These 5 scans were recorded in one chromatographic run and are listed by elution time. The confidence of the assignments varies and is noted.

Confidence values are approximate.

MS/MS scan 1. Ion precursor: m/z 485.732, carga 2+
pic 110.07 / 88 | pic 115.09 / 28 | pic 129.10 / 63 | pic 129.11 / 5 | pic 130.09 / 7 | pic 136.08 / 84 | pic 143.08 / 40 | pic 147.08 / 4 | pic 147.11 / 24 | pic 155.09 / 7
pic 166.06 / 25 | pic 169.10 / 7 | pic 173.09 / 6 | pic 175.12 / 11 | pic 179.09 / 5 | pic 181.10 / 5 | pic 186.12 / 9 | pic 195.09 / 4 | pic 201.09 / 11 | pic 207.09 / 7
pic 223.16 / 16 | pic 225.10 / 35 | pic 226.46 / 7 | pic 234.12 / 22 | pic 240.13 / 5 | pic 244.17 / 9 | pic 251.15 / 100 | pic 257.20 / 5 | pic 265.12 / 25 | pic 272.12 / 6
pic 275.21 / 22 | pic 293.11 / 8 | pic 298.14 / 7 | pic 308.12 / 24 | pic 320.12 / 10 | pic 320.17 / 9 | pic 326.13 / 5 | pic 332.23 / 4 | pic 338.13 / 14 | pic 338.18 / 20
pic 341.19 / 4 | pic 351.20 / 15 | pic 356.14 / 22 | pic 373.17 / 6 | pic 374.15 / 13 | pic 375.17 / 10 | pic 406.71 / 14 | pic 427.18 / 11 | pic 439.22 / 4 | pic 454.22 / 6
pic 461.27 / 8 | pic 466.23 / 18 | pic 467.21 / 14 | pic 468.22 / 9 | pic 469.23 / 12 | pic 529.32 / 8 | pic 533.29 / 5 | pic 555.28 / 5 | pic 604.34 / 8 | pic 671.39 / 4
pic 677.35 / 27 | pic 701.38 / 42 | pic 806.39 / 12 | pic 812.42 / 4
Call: YETDEGKK at M+1 90%
Modifications: none; Matched intensity: 27%; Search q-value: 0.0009; Observed mass: 969.449 Da (M+1 peak)
Peaks accounted for:
pic 110.07 / 88 ? | pic 115.09 / 28 ? | pic 129.10 / 63 y1-H2O+ | pic 129.11 / 5 ? | pic 130.09 / 7 y1-NH3+ | pic 136.08 / 84 immonium Y | pic 143.08 / 40 ? | pic 147.08 / 4 ? | pic 147.11 / 24 y1+ | pic 155.09 / 7 ?
pic 166.06 / 25 ? | pic 169.10 / 7 ? | pic 173.09 / 6 ? | pic 175.12 / 11 ? | pic 179.09 / 5 ? | pic 181.10 / 5 ? | pic 186.12 / 9 ? | pic 195.09 / 4 ? | pic 201.09 / 11 ? | pic 207.09 / 7 ?
pic 223.16 / 16 ? | pic 225.10 / 35 ? | pic 226.46 / 7 ? | pic 234.12 / 22 ? | pic 240.13 / 5 ? | pic 244.17 / 9 ? | pic 251.15 / 100 ? | pic 257.20 / 5 y2-H2O+ | pic 265.12 / 25 a2+ | pic 272.12 / 6 ?
pic 275.21 / 22 y2+ | pic 293.11 / 8 b2+ | pic 298.14 / 7 ? | pic 308.12 / 24 ? | pic 320.12 / 10 ? | pic 320.17 / 9 ? | pic 326.13 / 5 ? | pic 332.23 / 4 y3+ | pic 338.13 / 14 ? | pic 338.18 / 20 ?
pic 341.19 / 4 ? | pic 351.20 / 15 ? | pic 356.14 / 22 ? | pic 373.17 / 6 ? | pic 374.15 / 13 ? | pic 375.17 / 10 ? | pic 406.71 / 14 ? | pic 427.18 / 11 ? | pic 439.22 / 4 ? | pic 454.22 / 6 ?
pic 461.27 / 8 y4+ | pic 466.23 / 18 ? | pic 467.21 / 14 ? | pic 468.22 / 9 ? | pic 469.23 / 12 ? | pic 529.32 / 8 ? | pic 533.29 / 5 ? | pic 555.28 / 5 ? | pic 604.34 / 8 ? | pic 671.39 / 4 ?
pic 677.35 / 27 y6+ | pic 701.38 / 42 ? | pic 806.39 / 12 y7+ | pic 812.42 / 4 ?

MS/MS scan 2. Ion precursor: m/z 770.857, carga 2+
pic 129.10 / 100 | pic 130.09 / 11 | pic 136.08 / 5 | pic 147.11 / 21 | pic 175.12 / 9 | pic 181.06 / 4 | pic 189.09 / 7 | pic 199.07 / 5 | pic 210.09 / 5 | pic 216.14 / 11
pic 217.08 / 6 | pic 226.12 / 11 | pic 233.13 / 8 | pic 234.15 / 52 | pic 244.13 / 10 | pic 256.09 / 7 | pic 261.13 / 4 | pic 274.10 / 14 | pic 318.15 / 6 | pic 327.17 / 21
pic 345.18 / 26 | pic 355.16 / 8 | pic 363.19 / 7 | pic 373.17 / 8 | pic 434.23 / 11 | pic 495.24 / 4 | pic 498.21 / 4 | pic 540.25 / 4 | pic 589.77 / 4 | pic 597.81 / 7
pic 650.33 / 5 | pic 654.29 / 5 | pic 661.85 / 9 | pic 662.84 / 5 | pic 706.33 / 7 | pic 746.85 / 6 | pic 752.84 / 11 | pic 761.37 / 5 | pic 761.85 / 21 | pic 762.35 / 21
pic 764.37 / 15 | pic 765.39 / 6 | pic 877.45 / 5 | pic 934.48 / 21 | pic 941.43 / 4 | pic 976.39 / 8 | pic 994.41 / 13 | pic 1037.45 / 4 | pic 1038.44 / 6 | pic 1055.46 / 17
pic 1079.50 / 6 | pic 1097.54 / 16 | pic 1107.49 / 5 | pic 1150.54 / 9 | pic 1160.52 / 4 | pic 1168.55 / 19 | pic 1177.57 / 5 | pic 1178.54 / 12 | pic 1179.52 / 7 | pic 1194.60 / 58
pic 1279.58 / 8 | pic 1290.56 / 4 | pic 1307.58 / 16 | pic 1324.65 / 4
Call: ESGVINEENIAESK plus a sodium ion in place of a proton (+21.982 Da), site not determined 90%
Observed mass: 1539.699 Da
Peaks accounted for:
pic 129.10 / 100 y1-H2O+ | pic 130.09 / 11 y1-NH3+ | pic 136.08 / 5 ? | pic 147.11 / 21 y1+ | pic 175.12 / 9 ? | pic 181.06 / 4 ? | pic 189.09 / 7 a2+ | pic 199.07 / 5 b2-H2O+ | pic 210.09 / 5 ? | pic 216.14 / 11 y2-H2O+
pic 217.08 / 6 b2+ | pic 226.12 / 11 internal SGV-H2O | pic 233.13 / 8 ? | pic 234.15 / 52 y2+ | pic 244.13 / 10 internal SGV | pic 256.09 / 7 b3-H2O+ | pic 261.13 / 4 ? | pic 274.10 / 14 b3+ | pic 318.15 / 6 ? | pic 327.17 / 21 ?
pic 345.18 / 26 y3-H2O+ | pic 355.16 / 8 b4-H2O+ | pic 363.19 / 7 y3+ | pic 373.17 / 8 b4+ | pic 434.23 / 11 y4+ | pic 495.24 / 4 ? | pic 498.21 / 4 ? | pic 540.25 / 4 ? | pic 589.77 / 4 ? | pic 597.81 / 7 ?
pic 650.33 / 5 ? | pic 654.29 / 5 ? | pic 661.85 / 9 ? | pic 662.84 / 5 ? | pic 706.33 / 7 y13++ | pic 746.85 / 6 ? | pic 752.84 / 11 ? | pic 761.37 / 5 ? | pic 761.85 / 21 precursor-H2O++ | pic 762.35 / 21 precursor-NH3++
pic 764.37 / 15 ? | pic 765.39 / 6 ? | pic 877.45 / 5 ? | pic 934.48 / 21 ? | pic 941.43 / 4 y8+ | pic 976.39 / 8 b9-H2O+ | pic 994.41 / 13 b9+ | pic 1037.45 / 4 y9-H2O+ | pic 1038.44 / 6 y9-NH3+ | pic 1055.46 / 17 y9+
pic 1079.50 / 6 a10+ | pic 1097.54 / 16 ? | pic 1107.49 / 5 b10+ | pic 1150.54 / 9 y10-H2O+ | pic 1160.52 / 4 b11-H2O+ | pic 1168.55 / 19 y10+ | pic 1177.57 / 5 ? | pic 1178.54 / 12 b11+ | pic 1179.52 / 7 ? | pic 1194.60 / 58 ?
pic 1279.58 / 8 a12+ | pic 1290.56 / 4 b12-NH3+ | pic 1307.58 / 16 b12+ | pic 1324.65 / 4 y12+

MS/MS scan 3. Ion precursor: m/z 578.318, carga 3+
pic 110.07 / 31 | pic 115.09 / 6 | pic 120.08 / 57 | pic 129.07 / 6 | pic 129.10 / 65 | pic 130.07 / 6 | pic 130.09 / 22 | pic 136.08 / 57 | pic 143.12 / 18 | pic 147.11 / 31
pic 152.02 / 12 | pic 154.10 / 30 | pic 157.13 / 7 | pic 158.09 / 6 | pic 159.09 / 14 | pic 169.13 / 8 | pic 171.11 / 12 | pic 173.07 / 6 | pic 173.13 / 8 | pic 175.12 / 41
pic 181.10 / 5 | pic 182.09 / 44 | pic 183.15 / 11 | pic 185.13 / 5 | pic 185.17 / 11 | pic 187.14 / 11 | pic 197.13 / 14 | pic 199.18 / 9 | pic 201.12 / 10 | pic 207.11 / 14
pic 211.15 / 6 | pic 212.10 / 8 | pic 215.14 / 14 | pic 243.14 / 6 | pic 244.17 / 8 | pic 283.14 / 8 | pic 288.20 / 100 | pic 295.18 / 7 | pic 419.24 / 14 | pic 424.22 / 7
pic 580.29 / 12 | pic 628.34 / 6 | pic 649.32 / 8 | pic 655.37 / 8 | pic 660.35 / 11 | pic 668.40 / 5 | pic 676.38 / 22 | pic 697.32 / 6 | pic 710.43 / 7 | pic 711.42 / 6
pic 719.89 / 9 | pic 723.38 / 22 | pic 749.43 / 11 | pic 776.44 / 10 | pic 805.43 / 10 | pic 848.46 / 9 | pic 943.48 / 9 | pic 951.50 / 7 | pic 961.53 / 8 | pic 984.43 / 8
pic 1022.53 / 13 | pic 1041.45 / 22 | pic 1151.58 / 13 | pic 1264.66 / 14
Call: not identified
Observed mass: 1731.932 Da

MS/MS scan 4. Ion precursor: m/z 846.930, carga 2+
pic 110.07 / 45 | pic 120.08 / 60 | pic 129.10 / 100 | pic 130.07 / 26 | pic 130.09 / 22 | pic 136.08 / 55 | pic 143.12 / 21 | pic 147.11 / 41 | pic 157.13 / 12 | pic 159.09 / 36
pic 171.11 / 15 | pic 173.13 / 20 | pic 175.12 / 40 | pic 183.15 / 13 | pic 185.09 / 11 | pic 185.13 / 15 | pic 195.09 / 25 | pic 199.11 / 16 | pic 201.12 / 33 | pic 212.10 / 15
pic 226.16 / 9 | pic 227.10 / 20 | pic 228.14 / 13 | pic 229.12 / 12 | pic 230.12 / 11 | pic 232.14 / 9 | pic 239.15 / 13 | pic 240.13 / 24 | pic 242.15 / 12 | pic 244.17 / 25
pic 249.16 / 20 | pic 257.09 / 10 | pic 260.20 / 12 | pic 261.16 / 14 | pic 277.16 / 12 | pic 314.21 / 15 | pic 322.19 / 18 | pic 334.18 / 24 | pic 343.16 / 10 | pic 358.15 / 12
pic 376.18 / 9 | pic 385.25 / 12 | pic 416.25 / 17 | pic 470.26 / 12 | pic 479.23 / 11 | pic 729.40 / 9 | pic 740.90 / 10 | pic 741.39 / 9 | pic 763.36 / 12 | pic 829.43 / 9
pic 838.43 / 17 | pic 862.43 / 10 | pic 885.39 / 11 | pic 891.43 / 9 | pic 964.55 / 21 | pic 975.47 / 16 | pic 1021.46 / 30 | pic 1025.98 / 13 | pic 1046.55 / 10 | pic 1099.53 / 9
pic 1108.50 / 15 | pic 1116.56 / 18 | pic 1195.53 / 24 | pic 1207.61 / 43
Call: QTQKPDMSGLAEFLK 45%
Observed mass: 1691.845 Da
Peaks accounted for:
pic 110.07 / 45 ? | pic 120.08 / 60 immonium F | pic 129.10 / 100 y1-H2O+ | pic 130.07 / 26 ? | pic 130.09 / 22 y1-NH3+ | pic 136.08 / 55 ? | pic 143.12 / 21 ? | pic 147.11 / 41 y1+ | pic 157.13 / 12 ? | pic 159.09 / 36 ?
pic 171.11 / 15 ? | pic 173.13 / 20 ? | pic 175.12 / 40 ? | pic 183.15 / 13 ? | pic 185.09 / 11 ? | pic 185.13 / 15 ? | pic 195.09 / 25 ? | pic 199.11 / 16 ? | pic 201.12 / 33 ? | pic 212.10 / 15 b2-H2O+
pic 226.16 / 9 ? | pic 227.10 / 20 ? | pic 228.14 / 13 ? | pic 229.12 / 12 ? | pic 230.12 / 11 b2+ | pic 232.14 / 9 ? | pic 239.15 / 13 ? | pic 240.13 / 24 ? | pic 242.15 / 12 ? | pic 244.17 / 25 ?
pic 249.16 / 20 ? | pic 257.09 / 10 ? | pic 260.20 / 12 y2+ | pic 261.16 / 14 ? | pic 277.16 / 12 ? | pic 314.21 / 15 ? | pic 322.19 / 18 ? | pic 334.18 / 24 ? | pic 343.16 / 10 ? | pic 358.15 / 12 ?
pic 376.18 / 9 ? | pic 385.25 / 12 ? | pic 416.25 / 17 ? | pic 470.26 / 12 ? | pic 479.23 / 11 ? | pic 729.40 / 9 ? | pic 740.90 / 10 ? | pic 741.39 / 9 ? | pic 763.36 / 12 ? | pic 829.43 / 9 ?
pic 838.43 / 17 precursor-NH3++ | pic 862.43 / 10 ? | pic 885.39 / 11 ? | pic 891.43 / 9 ? | pic 964.55 / 21 ? | pic 975.47 / 16 ? | pic 1021.46 / 30 ? | pic 1025.98 / 13 ? | pic 1046.55 / 10 ? | pic 1099.53 / 9 ?
pic 1108.50 / 15 ? | pic 1116.56 / 18 ? | pic 1195.53 / 24 ? | pic 1207.61 / 43 y11+

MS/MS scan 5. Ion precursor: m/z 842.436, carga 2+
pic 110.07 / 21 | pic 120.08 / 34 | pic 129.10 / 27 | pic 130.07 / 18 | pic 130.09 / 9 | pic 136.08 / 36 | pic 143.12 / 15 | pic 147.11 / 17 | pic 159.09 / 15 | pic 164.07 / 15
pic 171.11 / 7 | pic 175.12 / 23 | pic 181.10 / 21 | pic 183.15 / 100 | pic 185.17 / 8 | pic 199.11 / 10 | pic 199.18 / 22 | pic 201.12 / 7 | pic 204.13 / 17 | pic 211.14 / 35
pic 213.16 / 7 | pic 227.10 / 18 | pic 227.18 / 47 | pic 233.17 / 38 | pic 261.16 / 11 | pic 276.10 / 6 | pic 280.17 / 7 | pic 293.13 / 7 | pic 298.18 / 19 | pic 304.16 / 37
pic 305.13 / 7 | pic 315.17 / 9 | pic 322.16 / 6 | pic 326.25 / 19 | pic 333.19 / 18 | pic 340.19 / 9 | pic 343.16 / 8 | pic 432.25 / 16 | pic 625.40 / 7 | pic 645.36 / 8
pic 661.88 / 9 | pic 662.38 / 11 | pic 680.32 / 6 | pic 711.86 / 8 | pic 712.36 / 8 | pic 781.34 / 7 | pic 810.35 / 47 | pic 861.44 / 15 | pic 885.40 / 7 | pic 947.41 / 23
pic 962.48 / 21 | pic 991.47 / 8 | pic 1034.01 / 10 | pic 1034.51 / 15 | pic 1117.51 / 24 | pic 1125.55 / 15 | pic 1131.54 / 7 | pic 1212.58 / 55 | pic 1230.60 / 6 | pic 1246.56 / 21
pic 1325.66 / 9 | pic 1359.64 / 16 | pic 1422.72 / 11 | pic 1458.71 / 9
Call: FIPISYTSENVVEGK at M+1 99%
Modifications: none; Matched intensity: 35%; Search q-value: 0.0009; Observed mass: 1682.857 Da (M+1 peak)
Peaks accounted for:
pic 110.07 / 21 ? | pic 120.08 / 34 immonium F | pic 129.10 / 27 y1-H2O+ | pic 130.07 / 18 ? | pic 130.09 / 9 y1-NH3+ | pic 136.08 / 36 immonium Y | pic 143.12 / 15 ? | pic 147.11 / 17 y1+ | pic 159.09 / 15 ? | pic 164.07 / 15 ?
pic 171.11 / 7 ? | pic 175.12 / 23 ? | pic 181.10 / 21 ? | pic 183.15 / 100 ? | pic 185.17 / 8 ? | pic 199.11 / 10 ? | pic 199.18 / 22 ? | pic 201.12 / 7 ? | pic 204.13 / 17 y2+ | pic 211.14 / 35 ?
pic 213.16 / 7 ? | pic 227.10 / 18 ? | pic 227.18 / 47 ? | pic 233.17 / 38 a2+ | pic 261.16 / 11 b2+ | pic 276.10 / 6 ? | pic 280.17 / 7 internal PIS-H2O | pic 293.13 / 7 ? | pic 298.18 / 19 internal PIS | pic 304.16 / 37 ?
pic 305.13 / 7 ? | pic 315.17 / 9 y3-H2O+ | pic 322.16 / 6 ? | pic 326.25 / 19 ? | pic 333.19 / 18 ? | pic 340.19 / 9 ? | pic 343.16 / 8 internal ENV | pic 432.25 / 16 y4+ | pic 625.40 / 7 ? | pic 645.36 / 8 y6+
pic 661.88 / 9 ? | pic 662.38 / 11 ? | pic 680.32 / 6 ? | pic 711.86 / 8 y13++ | pic 712.36 / 8 y13++ iso1 | pic 781.34 / 7 ? | pic 810.35 / 47 ? | pic 861.44 / 15 y8+ | pic 885.40 / 7 ? | pic 947.41 / 23 ?
pic 962.48 / 21 y9+ | pic 991.47 / 8 ? | pic 1034.01 / 10 ? | pic 1034.51 / 15 ? | pic 1117.51 / 24 ? | pic 1125.55 / 15 y10+ | pic 1131.54 / 7 ? | pic 1212.58 / 55 y11+ | pic 1230.60 / 6 ? | pic 1246.56 / 21 ?
pic 1325.66 / 9 y12+ | pic 1359.64 / 16 ? | pic 1422.72 / 11 y13+ | pic 1458.71 / 9 ?

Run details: Proteins were subjected to digestion with trypsin. The fragments were produced by HCD.